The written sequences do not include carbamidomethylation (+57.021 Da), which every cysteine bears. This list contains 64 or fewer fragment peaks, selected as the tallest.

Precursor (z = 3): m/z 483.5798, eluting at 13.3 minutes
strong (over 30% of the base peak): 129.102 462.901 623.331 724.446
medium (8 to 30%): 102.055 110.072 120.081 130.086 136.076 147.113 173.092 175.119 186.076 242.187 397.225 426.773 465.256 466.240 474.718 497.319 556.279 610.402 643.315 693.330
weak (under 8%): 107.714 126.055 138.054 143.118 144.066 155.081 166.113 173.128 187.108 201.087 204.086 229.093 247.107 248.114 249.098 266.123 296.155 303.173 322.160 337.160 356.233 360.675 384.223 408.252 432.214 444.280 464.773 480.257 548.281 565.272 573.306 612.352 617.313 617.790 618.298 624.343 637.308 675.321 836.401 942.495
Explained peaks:
m/z 102.055: a1+
m/z 110.072: immonium H
m/z 129.102: y1-H2O+
m/z 130.086: y1-NH3+
m/z 147.113: y1+
m/z 249.098: b2-H2O+
m/z 322.160: y7++
m/z 556.279: y6+
m/z 565.272: b5+
m/z 618.298: b6-H2O+
m/z 643.315: y7+
m/z 675.321: b7-H2O+
m/z 693.330: b7+
Possible sequences:
1. EHAINAGISGGHSAK - probable, 90%
Mods: none; Chemical formula: C60H97N21O21; Mass error: +0.5 ppm; Matched intensity: 33%; Backbone bonds with an ion: 5 of 14; Protein's organism: Nasonia vitripennis; Observed mass: 1447.718 Da

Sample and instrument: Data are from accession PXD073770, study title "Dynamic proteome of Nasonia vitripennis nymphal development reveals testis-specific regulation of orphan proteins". Species sampled: Nasonia vitripennis. The digestion used trypsin. Instrument | Q Exactive HF.